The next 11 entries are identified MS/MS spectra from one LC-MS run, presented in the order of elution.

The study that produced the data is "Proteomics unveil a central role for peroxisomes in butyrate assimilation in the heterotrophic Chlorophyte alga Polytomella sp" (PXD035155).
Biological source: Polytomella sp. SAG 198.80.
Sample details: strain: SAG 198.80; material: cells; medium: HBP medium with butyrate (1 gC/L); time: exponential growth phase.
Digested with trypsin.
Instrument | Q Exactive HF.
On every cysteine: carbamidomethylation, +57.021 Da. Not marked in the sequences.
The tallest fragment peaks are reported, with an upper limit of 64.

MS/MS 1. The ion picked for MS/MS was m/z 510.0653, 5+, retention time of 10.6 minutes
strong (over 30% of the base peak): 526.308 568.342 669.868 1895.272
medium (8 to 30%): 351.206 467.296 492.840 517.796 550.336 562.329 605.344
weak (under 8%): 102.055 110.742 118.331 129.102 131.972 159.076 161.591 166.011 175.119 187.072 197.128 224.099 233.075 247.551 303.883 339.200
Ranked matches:
1. KPVAATPAGENGDESAPTTARPPRR [probable]
Assignments: y9++ at 526.308; b6 at 568.342; y12++ at 669.868; y9-NH3++ at 517.796; y11++ at 605.344; b5 at 467.296; b6-H2O at 550.336; y9+++ at 351.206; int(PVAA) at 339.200; y1 at 175.119; int(GE) at 187.072; int(PV) at 197.128; int(SA) at 159.076; E immonium at 102.055

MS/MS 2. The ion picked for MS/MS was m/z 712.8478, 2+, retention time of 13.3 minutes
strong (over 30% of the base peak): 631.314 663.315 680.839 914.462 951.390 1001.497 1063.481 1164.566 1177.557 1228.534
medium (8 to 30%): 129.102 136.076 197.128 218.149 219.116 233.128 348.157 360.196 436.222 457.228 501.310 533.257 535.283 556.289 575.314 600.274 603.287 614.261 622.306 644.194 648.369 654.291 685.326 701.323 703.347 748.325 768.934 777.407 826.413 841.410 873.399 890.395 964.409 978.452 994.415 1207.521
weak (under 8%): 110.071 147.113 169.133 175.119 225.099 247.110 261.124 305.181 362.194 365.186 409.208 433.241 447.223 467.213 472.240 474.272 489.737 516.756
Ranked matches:
1. VPYSHELYAM[Oxidation]AK [confident]
Assignments: y11-CH4SO++ at 631.314; y11++ at 663.315; y10-CH4SO at 1164.566; y7 at 841.410; b3 at 360.196; y6-CH4SO at 648.369; y9++ at 533.257; b7 at 826.413; y8 at 978.452; y1-H2O at 129.102; y2 at 218.149; y4 at 436.222; y3-NH3 at 348.157; y5-CH4SO at 535.283; Y immonium at 136.076; b2 at 197.128; y1 at 147.113; b4 at 447.223; y8++ at 489.737; H immonium at 110.071; a2 at 169.133; y3 at 365.186

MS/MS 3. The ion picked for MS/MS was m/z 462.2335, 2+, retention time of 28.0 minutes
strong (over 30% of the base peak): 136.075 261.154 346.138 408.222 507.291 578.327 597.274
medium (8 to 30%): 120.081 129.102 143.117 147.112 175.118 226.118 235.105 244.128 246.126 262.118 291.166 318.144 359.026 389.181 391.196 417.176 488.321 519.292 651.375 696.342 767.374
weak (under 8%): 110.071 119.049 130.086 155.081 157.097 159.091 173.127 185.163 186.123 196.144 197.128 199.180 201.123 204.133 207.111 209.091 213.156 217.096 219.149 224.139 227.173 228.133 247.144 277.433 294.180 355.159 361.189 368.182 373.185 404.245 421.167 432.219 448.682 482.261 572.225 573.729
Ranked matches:
1. [Gln->pyro-Glu]-QAYAVFNK [confident]
Assignments: y3 at 408.222; b3 at 346.138; Y immonium at 136.075; y4 at 507.291; y5 at 578.327; y2 at 261.154; y1-H2O at 129.102; a3 at 318.144; b4 at 417.176; F immonium at 120.081; y3-NH3 at 391.196; y1 at 147.112; y2-NH3 at 244.128; int(FN) at 262.118; int(AY) at 235.105; a4 at 389.181; int(AY-CO) at 207.111; y1-NH3 at 130.086; int(AVFN) at 432.219; a2 at 155.081; int(VF) at 247.144; int(VF-CO) at 219.149

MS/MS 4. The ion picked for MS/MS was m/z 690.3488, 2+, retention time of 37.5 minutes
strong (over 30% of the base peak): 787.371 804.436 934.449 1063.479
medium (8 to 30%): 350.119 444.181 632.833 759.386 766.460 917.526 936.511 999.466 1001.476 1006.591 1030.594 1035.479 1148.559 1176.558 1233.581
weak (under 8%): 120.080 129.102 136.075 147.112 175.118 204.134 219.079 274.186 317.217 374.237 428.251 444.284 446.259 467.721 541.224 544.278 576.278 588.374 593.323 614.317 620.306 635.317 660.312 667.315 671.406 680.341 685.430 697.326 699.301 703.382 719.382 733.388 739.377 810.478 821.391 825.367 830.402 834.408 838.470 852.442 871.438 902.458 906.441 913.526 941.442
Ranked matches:
1. DRGDPFVFELGK [confident]
Assignments: b9 at 1063.479; b7 at 787.371; b8 at 934.449; b4 at 444.181; a9 at 1035.479; b10 at 1176.558; y8 at 936.511; b11 at 1233.581; y11++ at 632.833; a10 at 1148.559; y3 at 317.217; y2 at 204.134; a8 at 906.441; F immonium at 120.080; y4-H2O at 428.251; y1-H2O at 129.102; b8++ at 467.721; int(PFVFE) at 620.306; y5 at 593.323; y1 at 147.112; int(PFVFEL) at 733.388; y4 at 446.259
Looks chimeric with: M[Oxidation]AMLLTDTINIK, 2+, precursor 690.37. Ions: b2 at 219.079; b3 at 350.119; y3 at 374.237; y7 at 804.436; y8 at 917.526

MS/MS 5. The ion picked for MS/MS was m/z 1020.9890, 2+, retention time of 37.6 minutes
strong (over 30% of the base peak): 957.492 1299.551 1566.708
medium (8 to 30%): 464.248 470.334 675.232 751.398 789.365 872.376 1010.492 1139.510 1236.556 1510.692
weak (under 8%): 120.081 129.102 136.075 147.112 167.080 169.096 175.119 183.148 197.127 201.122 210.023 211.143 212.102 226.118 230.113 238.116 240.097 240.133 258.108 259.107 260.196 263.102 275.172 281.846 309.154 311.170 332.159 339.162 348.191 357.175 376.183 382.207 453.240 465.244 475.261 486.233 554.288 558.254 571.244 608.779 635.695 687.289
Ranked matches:
1. FDIVGPICESGDYLGKDR [probable]
Assignments: b14 at 1566.708; y11 at 1299.551; y9 at 1010.492; y6 at 751.398; b4 at 475.261; b3 at 376.183; b2 at 263.102; int(PI) at 211.143; int(PI-CO) at 183.148; a3 at 348.191; y1 at 175.119; F immonium at 120.081; Y immonium at 136.075

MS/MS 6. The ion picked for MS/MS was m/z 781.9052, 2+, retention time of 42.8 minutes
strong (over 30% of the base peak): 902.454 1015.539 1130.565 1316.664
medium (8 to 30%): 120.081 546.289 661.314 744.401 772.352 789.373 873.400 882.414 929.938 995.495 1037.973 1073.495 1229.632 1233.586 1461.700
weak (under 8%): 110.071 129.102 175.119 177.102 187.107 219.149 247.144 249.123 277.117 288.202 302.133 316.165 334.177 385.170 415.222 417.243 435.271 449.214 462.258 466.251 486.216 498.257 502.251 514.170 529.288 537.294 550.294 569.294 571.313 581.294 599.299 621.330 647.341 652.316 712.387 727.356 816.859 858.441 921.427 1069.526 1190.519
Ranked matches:
1. FVSVDILQDEELR [confident]
Assignments: y11 at 1316.664; y9 at 1130.565; y7 at 902.454; y8 at 1015.539; y10 at 1229.632; y6 at 789.373; y4 at 546.289; y6-NH3 at 772.352; y5 at 661.314; F immonium at 120.081; a2 at 219.149; b3-H2O at 316.165; b2 at 247.144; y1 at 175.119; int(SVD) at 302.133; y2 at 288.202; b3 at 334.177; int(LQDE) at 486.216; y3 at 417.243; int(VS) at 187.107

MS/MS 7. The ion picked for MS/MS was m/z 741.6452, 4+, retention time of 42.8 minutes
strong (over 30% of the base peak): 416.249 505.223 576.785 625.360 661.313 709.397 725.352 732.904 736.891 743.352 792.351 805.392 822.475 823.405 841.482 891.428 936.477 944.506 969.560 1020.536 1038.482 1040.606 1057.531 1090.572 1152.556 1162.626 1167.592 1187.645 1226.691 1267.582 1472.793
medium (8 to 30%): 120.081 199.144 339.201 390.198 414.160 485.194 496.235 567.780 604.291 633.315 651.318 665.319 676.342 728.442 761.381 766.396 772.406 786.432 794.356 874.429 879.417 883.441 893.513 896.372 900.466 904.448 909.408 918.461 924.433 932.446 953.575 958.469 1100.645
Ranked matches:
1. VKNHASGEITDLQVNGLFFAIGHVPATK [probable]
Assignments: y10 at 1040.606; b11 at 1152.556; y4 at 416.249; y7 at 709.397; b9 at 936.477; b8 at 823.405; b11++ at 576.785; y11 at 1187.645; b8-H2O at 805.392; y8 at 822.475; y9 at 893.513; b12++ at 633.315; b11-H2O++ at 567.780; b7-H2O at 676.342; F immonium at 120.081; b9-H2O at 918.461

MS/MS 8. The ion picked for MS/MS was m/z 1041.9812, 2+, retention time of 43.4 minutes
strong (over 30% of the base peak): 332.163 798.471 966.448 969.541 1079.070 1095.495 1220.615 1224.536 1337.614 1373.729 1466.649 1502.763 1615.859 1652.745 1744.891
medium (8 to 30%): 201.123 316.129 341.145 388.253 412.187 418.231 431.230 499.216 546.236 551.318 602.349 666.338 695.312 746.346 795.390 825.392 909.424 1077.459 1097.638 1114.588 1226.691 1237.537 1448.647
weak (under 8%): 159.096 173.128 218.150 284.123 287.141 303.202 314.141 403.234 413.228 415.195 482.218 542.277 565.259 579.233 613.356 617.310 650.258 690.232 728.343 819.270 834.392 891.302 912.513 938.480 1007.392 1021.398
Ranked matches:
1. SIMVWEIEEGNEDYAVAK [confident]
Assignments: y11 at 1224.536; y12 at 1337.614; y14 at 1652.745; y9 at 966.448; y10 at 1095.495; y13 at 1466.649; b3 at 332.163; y5 at 551.318; y13-H2O at 1448.647; b2 at 201.123; y6 at 666.338; int(WE) at 316.129; b4 at 431.230; y7 at 795.390; b6 at 746.346; y8 at 909.424; int(MVWE) at 546.236; y4 at 388.253; b5 at 617.310; a2 at 173.128; y2 at 218.150; b6-H2O at 728.343; int(VWE) at 415.195; b4-H2O at 413.228; a4 at 403.234
Looks chimeric with: SVSPENAPDAPTTIEIEFEKGNPVAIDGVK, 3+, precursor 1042.19. Ions: y3 at 303.202; y4 at 418.231; y6 at 602.349; y8 at 798.471; y9 at 912.513; y10 at 969.541; y15 at 1615.859

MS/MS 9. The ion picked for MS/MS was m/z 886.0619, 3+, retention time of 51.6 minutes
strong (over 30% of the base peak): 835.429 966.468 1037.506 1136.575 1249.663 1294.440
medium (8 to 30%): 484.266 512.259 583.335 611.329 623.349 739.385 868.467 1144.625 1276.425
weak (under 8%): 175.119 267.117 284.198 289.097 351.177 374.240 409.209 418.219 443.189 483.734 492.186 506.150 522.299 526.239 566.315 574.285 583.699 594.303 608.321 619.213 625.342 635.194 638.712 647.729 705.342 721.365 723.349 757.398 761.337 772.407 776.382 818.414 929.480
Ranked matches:
1. GACGCESNTGDGAGILVAMPDTFLSR [probable]
Assignments: y7 at 835.429; y9 at 1037.506; y10 at 1136.575; b14 at 1294.440; y8 at 966.468; y11 at 1249.663; y5 at 623.349; b14-H2O at 1276.425; b6 at 635.194; int(PDTFL) at 574.285; y4 at 522.299; y7++ at 418.219; y7-H2O++ at 409.209; b5 at 506.150; y8++ at 483.734; y1 at 175.119; b3 at 289.097; int(GIL) at 284.198

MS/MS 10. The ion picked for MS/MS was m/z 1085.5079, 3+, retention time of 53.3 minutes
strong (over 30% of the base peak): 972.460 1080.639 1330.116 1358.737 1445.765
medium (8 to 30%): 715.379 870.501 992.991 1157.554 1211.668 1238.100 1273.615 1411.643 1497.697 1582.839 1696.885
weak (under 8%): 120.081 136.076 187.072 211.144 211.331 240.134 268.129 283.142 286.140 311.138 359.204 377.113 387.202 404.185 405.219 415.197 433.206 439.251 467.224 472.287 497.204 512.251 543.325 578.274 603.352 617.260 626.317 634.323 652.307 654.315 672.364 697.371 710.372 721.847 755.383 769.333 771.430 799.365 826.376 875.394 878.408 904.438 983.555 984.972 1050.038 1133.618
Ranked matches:
1. EGVFYGQCSEICGANHSFMPIVVEAISPR [confident]
Assignments: y10 at 1080.639; y13 at 1445.765; y24++ at 1330.116; y12 at 1358.737; y15 at 1696.885; y21++ at 1157.554; y11 at 1211.668; y25++ at 1411.643; y14 at 1582.839; y8 at 870.501; y18++ at 992.991; y5 at 543.325; y7 at 771.430; y6 at 672.364; b3 at 286.140; b4-H2O at 415.197; F immonium at 120.081; b2 at 187.072; y3 at 359.204; int(FY-CO) at 283.142; int(FY) at 311.138; b4 at 433.206; int(CSE) at 377.113; int(GVFY) at 467.224; y4 at 472.287; int(PI) at 211.144; Y immonium at 136.076; b3-H2O at 268.129

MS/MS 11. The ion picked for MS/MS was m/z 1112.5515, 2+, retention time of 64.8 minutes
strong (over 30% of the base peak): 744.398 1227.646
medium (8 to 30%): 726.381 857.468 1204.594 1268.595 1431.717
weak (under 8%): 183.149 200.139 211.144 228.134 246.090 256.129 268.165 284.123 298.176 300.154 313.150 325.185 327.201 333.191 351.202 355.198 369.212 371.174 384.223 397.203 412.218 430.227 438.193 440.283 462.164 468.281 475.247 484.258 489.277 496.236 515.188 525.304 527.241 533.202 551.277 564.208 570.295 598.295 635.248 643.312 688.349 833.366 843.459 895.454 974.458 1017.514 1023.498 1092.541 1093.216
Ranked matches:
1. NMTDAFLGFPLCIPGTGVWK [probable]
Assignments: y7 at 744.398; y11 at 1227.646; y13 at 1431.717; y7-H2O at 726.381; y9 at 1017.514; int(IPGT) at 369.212; int(PGTGV) at 412.218; int(PGTGVW) at 598.295; int(PLC) at 371.174; int(PLCI) at 484.258; y4 at 489.277; b4 at 462.164; int(PGT) at 256.129; y2 at 333.191; b5 at 533.202; b5-H2O at 515.188; b2 at 246.090; int(PL-CO) at 183.149; int(IPG) at 268.165; int(PL) at 211.144; int(PGTG) at 313.150